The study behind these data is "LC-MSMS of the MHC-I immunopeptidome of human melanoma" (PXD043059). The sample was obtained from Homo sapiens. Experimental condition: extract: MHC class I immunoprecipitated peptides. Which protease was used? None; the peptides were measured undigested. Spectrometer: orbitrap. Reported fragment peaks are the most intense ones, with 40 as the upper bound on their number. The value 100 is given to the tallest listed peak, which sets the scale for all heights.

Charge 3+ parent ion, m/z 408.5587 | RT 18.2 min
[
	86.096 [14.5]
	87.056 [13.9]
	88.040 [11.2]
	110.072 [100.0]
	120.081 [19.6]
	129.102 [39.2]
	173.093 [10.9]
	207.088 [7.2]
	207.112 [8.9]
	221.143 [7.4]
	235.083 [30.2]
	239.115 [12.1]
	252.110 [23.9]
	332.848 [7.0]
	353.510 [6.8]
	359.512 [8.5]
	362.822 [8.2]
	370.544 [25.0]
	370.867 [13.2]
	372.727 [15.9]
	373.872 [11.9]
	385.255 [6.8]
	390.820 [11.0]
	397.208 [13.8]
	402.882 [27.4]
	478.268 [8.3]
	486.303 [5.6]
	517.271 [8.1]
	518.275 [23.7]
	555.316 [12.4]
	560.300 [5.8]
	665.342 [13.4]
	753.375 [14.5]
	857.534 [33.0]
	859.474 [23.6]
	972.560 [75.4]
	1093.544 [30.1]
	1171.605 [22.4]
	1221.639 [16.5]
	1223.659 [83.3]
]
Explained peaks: y3 (385.255), y4 (486.303), y7 (857.534), y8 (972.560), y9++ (555.316), y9+++ (370.544), b2 (252.110), y8-NH3++ (478.268), b2-NH3 (235.083), b4-H2O++ (239.115), a1 (87.056), p-NH3+++ (402.882), p (1223.659), immonium L/I (86.096), immonium D (88.040), immonium H (110.072)
Potential peptides:
1. NHDKSRTPRL: near certain, 99%
Formula: C50H86N20O16
Calculated mass: 1222.6531 Da
Share of listed intensity explained: 58%
From protein: Tyrosinase (TYR, P14679)
Organism: Homo sapiens
Precursor neutral mass: 1222.654 Da